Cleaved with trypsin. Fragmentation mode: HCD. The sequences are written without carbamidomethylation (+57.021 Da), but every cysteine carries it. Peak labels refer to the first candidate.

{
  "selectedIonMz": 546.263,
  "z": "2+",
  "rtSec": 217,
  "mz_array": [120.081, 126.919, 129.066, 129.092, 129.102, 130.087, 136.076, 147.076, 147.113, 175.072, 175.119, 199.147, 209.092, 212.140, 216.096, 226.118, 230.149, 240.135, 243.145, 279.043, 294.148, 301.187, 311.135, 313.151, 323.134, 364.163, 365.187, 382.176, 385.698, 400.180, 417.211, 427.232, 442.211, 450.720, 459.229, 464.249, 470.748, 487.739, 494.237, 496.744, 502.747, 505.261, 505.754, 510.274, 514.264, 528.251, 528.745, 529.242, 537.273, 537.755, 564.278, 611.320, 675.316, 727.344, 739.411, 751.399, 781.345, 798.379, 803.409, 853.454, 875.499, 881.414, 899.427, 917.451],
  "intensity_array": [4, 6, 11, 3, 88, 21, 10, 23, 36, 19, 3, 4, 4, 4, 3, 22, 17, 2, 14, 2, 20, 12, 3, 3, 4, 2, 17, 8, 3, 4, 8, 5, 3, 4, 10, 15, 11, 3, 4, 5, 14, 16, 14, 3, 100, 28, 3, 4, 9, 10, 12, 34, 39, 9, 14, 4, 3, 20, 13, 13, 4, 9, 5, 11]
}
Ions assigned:
147.113: y1
294.148: y2
365.187: y3
528.251: y4
675.316: y5
803.409: y6
917.451: y7
459.229: y7++
502.747: y8++
175.072: b2
417.211: b4
564.278: b5
727.344: b6
798.379: b7
129.102: y1-H2O
130.087: y1-NH3
230.149: y2-CH4SO
301.187: y3-CH4SO
464.249: y4-CH4SO
611.320: y5-CH4SO
739.411: y6-CH4SO
853.454: y7-CH4SO
427.232: y7-CH4SO++
450.720: y7-NH3++
470.748: y8-CH4SO++
494.237: y8-NH3++
400.180: b4-NH3
781.345: b7-NH3
881.414: b8-CH4SO
147.076: a2
514.264: precursor-CH4SO++
537.755: precursor-NH3++
243.145: internal NK
382.176: internal FYA
510.274: internal KFYA
120.081: Imm-F
136.076: Imm-Y
Match: SSNKFYAM(ox)K (confidence 99%)
Elemental formula: C48H74N12O15S
Residues the ladder does not order: none